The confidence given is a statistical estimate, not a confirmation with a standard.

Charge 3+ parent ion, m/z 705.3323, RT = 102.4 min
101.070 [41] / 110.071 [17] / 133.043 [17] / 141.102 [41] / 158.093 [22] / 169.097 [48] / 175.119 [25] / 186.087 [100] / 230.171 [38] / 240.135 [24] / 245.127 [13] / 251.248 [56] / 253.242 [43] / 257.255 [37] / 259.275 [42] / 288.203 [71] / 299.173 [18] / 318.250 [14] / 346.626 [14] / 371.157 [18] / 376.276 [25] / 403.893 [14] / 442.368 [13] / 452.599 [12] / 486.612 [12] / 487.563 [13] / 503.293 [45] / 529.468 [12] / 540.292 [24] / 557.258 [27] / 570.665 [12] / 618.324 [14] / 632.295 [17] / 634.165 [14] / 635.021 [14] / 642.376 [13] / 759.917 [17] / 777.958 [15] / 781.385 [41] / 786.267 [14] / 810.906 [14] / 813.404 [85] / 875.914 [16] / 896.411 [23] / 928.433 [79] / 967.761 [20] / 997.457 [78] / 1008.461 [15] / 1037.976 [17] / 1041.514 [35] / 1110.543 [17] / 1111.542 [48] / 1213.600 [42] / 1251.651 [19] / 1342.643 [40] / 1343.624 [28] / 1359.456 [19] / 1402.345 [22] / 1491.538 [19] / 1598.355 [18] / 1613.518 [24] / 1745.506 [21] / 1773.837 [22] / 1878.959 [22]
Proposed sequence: PAATTDSQETAIDC(cam)LHDLR (0.99)
Modified residues: carbamidomethylation on C14; Calculated monoisotopic mass: 2112.9746 Da; Explained intensity: 35%; Protein match: MAGUK p55 subfamily member 6 (MGAL_10B005294, A0A8B6DCW7); Protein positions: 2-20; Order taken from the database: P1-A2, T4-D6, S7-Q8, T10-A11, C14-L15, H16-D17
Marked peaks: 101.070 (imm(Q)); 110.071 (imm(H)); 133.043 (imm(C(cam))); 141.102 (a2); 158.093 (y1-NH3); 169.097 (b2); 175.119 (y1); 240.135 (b3); 288.203 (y2); 540.292 (y4); 557.258 (b6); 813.404 (y6); 928.433 (y7); 1041.514 (y8); 1213.600 (y10); 1342.643 (y11)

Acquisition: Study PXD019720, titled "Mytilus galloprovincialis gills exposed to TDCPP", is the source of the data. The sample material stems from Mytilus galloprovincialis. Sample conditions: run type: fraction series; material: gills; mixed conditions: control, solvent control (acetone) and TDCPP 10 µg/L at 7 and 28 days; extract: high pH reversed-phase peptide fraction; fraction: fraction 1. Peptides were generated by digestion with trypsin. The measurements were made on LTQ Orbitrap Elite.